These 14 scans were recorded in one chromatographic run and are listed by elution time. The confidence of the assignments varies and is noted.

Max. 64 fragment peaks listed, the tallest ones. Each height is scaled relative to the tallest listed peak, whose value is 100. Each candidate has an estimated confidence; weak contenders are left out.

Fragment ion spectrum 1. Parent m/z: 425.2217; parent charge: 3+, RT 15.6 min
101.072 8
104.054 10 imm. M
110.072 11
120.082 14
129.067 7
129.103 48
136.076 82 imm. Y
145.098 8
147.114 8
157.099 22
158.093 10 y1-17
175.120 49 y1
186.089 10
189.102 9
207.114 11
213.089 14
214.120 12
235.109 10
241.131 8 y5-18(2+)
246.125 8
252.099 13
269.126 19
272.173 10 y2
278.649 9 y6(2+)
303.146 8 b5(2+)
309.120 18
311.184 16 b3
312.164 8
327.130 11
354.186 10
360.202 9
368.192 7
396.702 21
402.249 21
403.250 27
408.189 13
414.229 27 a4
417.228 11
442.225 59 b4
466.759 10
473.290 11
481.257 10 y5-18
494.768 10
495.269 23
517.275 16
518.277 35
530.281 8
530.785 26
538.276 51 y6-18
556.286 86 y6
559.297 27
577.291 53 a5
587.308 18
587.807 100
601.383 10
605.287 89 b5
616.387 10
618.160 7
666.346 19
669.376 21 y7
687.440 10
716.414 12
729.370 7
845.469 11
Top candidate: RPGMYIGST[-18.0106]GPR
Probability: 0.45
Alternatives: RPGMYIGS[-18.0106]TGPR, 0.35
The fragments leave the site open.

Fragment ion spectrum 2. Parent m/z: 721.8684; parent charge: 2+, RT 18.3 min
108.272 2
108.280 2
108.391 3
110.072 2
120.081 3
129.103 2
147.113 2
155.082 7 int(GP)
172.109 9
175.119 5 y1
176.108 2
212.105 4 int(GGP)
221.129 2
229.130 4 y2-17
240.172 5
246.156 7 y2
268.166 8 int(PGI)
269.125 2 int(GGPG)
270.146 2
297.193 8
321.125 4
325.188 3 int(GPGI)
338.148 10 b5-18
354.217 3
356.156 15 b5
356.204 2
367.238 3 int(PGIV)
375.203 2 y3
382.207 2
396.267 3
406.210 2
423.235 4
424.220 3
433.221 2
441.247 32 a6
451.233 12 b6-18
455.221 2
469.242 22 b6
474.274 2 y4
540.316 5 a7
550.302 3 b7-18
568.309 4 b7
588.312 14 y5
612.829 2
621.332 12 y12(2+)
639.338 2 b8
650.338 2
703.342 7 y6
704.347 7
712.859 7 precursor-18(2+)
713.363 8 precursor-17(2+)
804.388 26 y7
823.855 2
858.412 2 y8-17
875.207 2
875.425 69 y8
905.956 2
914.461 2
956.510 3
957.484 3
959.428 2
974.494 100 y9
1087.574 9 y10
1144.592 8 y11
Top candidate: SGGPGIVATDNVEAR
Probability: 0.99

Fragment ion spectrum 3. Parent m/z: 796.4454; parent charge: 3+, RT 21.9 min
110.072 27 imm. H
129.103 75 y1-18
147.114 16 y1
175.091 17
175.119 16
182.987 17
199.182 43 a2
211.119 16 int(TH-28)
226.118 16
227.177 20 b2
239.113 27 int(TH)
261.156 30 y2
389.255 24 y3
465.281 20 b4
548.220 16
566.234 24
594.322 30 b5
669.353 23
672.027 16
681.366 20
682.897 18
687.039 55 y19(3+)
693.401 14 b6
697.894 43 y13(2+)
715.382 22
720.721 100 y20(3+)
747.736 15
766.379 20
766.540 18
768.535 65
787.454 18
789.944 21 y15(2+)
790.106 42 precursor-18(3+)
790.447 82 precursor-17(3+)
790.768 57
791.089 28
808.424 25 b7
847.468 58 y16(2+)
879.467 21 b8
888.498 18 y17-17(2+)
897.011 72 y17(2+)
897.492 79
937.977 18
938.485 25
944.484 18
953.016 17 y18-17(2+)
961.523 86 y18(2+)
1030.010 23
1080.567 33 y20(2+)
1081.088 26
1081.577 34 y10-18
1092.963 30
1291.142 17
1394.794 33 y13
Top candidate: LITHEVDALPVVRPVEGGDKNK picked at isotope +1
Probability: 0.90

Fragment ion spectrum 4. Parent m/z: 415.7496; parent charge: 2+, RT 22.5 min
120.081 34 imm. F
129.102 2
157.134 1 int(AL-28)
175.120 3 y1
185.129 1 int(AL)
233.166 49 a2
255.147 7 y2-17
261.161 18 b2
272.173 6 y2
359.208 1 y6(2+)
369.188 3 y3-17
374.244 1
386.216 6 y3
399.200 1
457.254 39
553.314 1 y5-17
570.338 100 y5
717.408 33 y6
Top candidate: LFALNPR
Probability: 0.80
Alternatives: LFLANPR, 0.15
The order of two neighbouring residues is in doubt.

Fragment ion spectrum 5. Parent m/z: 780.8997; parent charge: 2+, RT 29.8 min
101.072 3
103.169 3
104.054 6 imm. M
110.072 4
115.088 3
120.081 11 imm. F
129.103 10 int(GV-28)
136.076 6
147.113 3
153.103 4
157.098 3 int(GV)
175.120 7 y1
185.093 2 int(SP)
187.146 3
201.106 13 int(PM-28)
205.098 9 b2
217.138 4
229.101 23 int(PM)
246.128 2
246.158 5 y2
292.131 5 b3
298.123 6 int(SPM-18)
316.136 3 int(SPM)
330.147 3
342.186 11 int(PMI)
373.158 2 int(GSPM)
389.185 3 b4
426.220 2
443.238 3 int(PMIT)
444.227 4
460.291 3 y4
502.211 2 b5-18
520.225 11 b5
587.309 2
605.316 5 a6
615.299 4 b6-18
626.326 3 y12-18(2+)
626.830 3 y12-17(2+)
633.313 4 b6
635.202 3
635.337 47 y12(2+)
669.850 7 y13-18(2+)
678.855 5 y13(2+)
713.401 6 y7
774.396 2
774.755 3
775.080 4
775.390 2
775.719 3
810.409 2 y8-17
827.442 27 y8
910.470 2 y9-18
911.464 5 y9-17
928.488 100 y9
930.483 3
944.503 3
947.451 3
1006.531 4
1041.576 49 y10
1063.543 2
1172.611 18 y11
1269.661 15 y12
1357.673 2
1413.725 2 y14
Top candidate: FGSPMITND[-18.0106]GVTIAR
Probability: 0.80

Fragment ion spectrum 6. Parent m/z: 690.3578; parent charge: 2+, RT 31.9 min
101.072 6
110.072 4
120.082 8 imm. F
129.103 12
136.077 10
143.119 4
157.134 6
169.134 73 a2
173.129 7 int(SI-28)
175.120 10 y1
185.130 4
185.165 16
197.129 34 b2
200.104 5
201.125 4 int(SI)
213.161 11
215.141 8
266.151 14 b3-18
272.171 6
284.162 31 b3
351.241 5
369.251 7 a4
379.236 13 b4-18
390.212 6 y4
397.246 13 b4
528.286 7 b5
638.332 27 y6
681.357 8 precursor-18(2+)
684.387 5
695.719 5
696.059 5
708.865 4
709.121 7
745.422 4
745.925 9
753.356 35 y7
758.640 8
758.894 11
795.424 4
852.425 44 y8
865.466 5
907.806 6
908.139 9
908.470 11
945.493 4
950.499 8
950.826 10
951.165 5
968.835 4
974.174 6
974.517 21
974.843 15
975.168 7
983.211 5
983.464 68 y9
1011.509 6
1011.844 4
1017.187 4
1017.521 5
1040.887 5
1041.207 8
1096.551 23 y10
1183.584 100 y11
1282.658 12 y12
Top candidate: PVSIMVDTFGTGR
Probability: 0.99

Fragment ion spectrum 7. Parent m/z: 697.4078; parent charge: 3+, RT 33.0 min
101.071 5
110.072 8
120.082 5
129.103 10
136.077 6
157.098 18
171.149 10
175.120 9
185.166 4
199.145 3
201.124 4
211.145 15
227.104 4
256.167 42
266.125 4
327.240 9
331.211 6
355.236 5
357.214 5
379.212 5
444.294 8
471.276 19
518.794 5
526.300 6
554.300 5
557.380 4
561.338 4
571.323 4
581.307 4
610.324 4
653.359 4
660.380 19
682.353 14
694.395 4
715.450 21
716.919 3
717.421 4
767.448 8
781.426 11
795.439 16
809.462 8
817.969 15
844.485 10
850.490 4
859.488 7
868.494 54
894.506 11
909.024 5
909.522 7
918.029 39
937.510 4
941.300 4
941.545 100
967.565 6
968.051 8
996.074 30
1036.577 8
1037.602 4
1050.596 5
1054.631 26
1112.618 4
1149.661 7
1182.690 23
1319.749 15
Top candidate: not identified

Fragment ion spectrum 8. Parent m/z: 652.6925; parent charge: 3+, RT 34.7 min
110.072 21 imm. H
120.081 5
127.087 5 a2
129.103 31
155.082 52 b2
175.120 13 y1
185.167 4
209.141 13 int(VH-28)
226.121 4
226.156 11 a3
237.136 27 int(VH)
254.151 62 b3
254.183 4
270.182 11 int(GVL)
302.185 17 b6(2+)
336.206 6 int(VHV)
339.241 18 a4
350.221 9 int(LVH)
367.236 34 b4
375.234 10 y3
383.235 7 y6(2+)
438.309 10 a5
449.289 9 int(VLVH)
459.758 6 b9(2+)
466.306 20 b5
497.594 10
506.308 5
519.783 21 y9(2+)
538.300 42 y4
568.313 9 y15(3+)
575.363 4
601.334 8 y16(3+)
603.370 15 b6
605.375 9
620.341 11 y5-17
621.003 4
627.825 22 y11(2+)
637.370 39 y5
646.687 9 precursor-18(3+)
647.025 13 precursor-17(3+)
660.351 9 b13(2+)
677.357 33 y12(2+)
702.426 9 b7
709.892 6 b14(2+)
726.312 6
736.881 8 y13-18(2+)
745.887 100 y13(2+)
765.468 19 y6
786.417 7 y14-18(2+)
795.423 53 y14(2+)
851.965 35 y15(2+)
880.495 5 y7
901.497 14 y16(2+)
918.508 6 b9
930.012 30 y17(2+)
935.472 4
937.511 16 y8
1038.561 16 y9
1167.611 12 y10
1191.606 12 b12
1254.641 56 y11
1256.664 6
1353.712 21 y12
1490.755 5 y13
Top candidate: PGVLVHVSETGDKVYTVR
Probability: 0.99

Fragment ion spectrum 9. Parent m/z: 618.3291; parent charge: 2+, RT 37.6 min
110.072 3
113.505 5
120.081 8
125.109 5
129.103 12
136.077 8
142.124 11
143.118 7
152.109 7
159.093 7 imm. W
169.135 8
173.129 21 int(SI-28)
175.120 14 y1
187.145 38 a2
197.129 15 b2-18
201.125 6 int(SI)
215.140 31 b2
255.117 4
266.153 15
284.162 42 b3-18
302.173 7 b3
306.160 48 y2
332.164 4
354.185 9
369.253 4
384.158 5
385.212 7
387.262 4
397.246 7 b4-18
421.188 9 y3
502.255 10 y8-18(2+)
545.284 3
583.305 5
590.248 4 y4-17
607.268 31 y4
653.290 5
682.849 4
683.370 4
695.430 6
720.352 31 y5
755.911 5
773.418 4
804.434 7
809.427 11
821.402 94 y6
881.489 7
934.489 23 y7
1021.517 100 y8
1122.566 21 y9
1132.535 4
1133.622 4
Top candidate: LTSITLWDMR
Probability: 0.99

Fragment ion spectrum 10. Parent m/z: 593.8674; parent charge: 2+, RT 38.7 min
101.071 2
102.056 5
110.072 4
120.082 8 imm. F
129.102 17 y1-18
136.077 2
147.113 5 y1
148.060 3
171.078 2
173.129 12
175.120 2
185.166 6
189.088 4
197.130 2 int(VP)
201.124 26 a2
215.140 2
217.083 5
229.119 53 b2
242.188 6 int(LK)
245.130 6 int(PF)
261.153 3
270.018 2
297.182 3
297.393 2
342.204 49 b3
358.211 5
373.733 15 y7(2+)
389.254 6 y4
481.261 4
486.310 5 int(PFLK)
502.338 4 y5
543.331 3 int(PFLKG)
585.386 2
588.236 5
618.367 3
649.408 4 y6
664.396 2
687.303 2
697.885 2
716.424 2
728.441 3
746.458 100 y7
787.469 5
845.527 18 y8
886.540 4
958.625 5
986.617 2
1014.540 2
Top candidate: DLLVPFLKGGK
Probability: 0.99

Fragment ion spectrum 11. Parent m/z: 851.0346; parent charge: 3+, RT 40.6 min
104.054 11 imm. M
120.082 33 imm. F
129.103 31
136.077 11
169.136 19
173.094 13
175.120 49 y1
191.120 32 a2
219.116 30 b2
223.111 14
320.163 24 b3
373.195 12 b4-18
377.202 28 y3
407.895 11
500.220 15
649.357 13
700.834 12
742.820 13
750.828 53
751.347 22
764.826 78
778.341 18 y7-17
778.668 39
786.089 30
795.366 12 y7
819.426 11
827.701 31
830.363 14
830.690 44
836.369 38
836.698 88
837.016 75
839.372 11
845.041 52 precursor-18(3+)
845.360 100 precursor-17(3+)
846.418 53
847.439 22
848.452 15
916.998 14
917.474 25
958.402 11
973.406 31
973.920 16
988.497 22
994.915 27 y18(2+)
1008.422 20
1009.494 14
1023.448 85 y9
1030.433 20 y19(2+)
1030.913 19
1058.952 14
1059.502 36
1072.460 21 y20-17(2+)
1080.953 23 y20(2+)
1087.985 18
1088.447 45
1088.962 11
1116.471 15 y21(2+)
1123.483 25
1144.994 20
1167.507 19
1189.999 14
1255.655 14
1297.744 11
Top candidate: AFTATAGPGNTLMQEPMSMAEAMR, carrying a calcium ion in place of two protons (+37.947 Da) at an undetermined site
Probability: 0.40

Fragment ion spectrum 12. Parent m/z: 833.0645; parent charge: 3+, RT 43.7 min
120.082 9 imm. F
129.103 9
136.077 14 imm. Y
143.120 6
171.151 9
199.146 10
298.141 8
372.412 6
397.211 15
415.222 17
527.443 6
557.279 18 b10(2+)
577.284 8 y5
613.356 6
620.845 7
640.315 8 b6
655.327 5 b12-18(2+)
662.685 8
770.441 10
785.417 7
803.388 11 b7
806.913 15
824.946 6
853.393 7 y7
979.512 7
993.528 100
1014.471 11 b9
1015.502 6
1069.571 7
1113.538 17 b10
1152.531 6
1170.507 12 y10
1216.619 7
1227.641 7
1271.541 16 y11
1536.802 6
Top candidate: HLGFGQYPNVITGEMFEEMAAR
Probability: 0.90

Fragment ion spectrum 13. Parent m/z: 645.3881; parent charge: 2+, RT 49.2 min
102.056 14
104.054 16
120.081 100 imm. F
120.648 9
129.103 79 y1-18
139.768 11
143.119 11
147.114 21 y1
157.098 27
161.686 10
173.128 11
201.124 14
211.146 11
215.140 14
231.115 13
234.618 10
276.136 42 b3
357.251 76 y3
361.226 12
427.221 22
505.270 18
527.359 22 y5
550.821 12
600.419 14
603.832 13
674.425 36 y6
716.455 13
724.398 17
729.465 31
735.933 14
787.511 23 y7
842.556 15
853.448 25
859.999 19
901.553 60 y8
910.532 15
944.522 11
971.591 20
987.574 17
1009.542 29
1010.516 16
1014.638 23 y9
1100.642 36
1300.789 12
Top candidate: AGFINLFGLPLK
Probability: 0.99

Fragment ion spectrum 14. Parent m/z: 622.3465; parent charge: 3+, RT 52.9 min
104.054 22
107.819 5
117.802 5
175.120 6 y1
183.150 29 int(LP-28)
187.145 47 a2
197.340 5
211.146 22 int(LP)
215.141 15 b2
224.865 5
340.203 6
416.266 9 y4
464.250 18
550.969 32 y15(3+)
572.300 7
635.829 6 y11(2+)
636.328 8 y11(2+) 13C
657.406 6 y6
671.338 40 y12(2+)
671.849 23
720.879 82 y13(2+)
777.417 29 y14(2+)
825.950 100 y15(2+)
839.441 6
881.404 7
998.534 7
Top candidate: TLPLVAEYADILQIGAR plus a sodium ion in place of a proton (+21.982 Da), site not determined
Probability: 0.90

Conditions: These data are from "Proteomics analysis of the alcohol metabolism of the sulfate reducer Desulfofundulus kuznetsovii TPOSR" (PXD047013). The sample originates from Desulfofundulus sp. TPOSR. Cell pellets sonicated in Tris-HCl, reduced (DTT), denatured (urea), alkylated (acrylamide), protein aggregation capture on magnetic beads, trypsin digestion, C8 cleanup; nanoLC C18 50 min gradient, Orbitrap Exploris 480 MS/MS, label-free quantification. Sample details: strain: TPOSR (DSM 110707); genome: GCF_011393055.1; material: cells; treatment: lactate (20 mM) as electron donor; time: mid-exponential phase. The digesting enzyme was trypsin. Run on Orbitrap Exploris 480, fragmented with HCD.